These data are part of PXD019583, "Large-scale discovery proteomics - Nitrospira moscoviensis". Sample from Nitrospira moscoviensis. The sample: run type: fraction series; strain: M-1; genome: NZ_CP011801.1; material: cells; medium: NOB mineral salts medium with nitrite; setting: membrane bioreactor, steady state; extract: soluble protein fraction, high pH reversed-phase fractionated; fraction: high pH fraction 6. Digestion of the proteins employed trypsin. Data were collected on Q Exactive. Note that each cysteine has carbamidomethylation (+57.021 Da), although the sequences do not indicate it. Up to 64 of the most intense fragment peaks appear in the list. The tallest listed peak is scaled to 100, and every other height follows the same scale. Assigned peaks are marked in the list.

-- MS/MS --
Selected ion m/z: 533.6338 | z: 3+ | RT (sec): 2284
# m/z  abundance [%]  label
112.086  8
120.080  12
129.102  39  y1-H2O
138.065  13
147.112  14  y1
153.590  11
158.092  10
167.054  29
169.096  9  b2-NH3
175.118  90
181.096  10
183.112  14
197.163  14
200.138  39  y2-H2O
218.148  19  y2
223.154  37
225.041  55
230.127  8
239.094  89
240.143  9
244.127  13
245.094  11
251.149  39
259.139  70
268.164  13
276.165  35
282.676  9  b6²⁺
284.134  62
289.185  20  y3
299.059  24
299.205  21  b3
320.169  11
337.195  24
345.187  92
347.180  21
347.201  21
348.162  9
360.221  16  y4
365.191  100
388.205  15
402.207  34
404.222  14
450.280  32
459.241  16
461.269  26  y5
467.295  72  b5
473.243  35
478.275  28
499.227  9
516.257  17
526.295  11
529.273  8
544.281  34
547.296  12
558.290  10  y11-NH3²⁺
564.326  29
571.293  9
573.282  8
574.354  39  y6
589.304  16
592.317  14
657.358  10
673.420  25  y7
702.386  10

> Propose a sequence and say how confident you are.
{"KGLPAPM(ox)NTVLTAAAK": "very high, 99%"}